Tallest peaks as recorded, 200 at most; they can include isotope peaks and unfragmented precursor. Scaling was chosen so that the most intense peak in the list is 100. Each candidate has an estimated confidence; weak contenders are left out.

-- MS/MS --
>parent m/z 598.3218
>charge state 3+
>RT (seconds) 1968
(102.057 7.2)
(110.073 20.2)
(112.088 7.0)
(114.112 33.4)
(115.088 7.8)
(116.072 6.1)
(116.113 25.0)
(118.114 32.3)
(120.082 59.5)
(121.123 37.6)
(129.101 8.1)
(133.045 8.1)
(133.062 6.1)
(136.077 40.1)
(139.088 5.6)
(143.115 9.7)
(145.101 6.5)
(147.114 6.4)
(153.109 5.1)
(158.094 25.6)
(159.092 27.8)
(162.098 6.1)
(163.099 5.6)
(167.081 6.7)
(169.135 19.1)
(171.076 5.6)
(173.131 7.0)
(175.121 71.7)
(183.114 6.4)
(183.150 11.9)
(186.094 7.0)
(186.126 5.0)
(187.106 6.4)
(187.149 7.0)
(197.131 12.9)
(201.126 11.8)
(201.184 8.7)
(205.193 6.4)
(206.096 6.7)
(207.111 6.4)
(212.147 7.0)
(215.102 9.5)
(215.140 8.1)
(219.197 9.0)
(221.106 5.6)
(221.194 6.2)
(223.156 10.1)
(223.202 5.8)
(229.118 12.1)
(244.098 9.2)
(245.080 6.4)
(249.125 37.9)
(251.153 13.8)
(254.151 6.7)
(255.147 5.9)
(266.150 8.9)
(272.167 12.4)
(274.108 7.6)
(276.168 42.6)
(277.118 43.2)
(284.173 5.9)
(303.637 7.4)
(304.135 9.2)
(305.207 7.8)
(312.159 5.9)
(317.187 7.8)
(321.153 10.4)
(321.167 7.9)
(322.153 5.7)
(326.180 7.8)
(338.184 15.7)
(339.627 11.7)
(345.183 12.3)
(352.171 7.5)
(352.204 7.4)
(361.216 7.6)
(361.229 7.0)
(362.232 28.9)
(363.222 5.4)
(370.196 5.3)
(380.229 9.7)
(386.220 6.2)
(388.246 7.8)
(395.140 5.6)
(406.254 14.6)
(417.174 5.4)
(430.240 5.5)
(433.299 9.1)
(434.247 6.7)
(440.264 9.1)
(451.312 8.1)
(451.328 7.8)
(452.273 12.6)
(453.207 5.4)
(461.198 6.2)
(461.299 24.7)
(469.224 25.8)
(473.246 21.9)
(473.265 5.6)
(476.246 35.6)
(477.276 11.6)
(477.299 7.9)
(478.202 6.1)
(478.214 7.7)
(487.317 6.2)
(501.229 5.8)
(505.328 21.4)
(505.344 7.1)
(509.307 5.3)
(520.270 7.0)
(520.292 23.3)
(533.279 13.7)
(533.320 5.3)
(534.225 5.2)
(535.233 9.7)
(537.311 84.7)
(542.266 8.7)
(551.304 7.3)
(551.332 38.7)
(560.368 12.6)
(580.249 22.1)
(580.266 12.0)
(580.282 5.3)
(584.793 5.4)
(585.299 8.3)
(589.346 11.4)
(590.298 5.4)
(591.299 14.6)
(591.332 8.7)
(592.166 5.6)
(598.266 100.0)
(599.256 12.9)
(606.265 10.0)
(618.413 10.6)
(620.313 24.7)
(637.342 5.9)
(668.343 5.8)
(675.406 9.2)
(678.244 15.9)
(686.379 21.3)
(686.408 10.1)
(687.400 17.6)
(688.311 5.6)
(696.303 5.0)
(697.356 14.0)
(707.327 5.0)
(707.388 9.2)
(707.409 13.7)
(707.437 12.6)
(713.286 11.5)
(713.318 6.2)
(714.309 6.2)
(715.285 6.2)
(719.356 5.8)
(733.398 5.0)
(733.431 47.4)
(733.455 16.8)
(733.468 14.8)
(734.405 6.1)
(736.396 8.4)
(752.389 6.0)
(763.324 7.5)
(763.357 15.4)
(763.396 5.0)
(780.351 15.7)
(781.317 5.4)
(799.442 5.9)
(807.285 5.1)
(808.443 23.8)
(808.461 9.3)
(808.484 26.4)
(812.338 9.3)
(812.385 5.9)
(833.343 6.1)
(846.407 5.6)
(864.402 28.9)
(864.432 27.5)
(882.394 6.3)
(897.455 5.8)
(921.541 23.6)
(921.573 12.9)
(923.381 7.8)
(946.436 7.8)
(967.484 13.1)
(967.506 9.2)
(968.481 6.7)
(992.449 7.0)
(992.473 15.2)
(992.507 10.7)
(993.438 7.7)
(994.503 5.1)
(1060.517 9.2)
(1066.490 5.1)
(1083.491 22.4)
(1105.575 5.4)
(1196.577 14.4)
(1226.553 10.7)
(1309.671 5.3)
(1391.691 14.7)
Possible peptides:
* (+304.21)-TVLDPVTGDLSDTR (secure, 99%)
PTMs: an iTRAQ 8-plex tag on the N-terminus
Precursor error: -4.8 ppm
Explained intensity: 18%
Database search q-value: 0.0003
Taxon: Felis catus
Observed mass: 1791.944 Da
Peaks accounted for: 112.088 [immonium R-NH3], 114.112 [tag reporter], 116.113 [tag reporter], 118.114 [tag reporter], 121.123 [tag reporter], 158.094 [y1-NH3], 175.121 [y1], 276.168 [y2], 406.254 [b1], 461.198 [y4-NH3], 487.317 [b2-H2O], 505.328 [b2], 591.299 [y5], 618.413 [b3], 688.311 [y6-H2O], 733.431 [b4], 763.357 [y7], 846.407 [y8-H2O], 864.402 [y8], 946.436 [y9-NH3], 1060.517 [y10]

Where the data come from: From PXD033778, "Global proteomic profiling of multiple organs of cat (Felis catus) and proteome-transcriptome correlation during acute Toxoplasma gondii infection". The specimen is from Felis catus. Conditions of this sample: time: 7 days post-infection. Protein cleavage by trypsin. The peptides were measured on TripleTOF 5600.